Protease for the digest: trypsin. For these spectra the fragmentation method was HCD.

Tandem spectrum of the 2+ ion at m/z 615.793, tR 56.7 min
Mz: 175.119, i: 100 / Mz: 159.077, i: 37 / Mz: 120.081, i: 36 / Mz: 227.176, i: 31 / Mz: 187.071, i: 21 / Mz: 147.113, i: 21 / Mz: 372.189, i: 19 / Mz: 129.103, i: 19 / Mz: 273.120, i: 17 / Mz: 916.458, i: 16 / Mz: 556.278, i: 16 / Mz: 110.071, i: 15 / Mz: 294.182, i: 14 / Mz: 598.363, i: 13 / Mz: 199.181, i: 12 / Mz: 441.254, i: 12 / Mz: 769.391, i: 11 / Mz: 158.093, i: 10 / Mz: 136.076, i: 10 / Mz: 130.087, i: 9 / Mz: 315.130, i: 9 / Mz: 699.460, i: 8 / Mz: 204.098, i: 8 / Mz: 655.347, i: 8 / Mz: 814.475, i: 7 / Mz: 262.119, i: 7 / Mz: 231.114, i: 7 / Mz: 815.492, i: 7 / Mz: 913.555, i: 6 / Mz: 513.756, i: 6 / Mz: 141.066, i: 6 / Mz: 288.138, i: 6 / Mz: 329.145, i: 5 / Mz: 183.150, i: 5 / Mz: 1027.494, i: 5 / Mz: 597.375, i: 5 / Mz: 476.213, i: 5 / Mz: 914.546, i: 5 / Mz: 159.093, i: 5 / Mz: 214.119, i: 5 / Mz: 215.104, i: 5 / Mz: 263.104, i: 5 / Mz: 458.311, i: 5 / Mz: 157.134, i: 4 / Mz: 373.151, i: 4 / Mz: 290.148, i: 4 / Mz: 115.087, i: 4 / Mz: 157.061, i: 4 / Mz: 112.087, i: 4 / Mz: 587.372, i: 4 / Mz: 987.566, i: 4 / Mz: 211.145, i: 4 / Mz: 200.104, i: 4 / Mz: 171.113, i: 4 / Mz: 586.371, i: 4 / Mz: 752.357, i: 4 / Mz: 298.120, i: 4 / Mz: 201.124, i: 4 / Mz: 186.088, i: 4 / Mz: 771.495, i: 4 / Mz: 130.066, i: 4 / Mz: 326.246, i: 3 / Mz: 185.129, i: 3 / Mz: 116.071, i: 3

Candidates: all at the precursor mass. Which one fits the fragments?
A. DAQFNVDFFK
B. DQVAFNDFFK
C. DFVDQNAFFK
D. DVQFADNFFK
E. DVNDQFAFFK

Candidate A.

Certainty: secure
Interpreted peaks:
120.081 imm(F)
129.103 y1-H2O
130.087 y1-NH3
147.113 y1
159.077 a2
187.071 b2
294.182 y2
315.130 b3
329.145 internal NVD
441.254 y3
476.213 internal FNVD
513.756 y8-H2O^2+
556.278 y4
655.347 y5
752.357 y6-NH3
769.391 y6
916.458 y7
1027.494 y8-NH3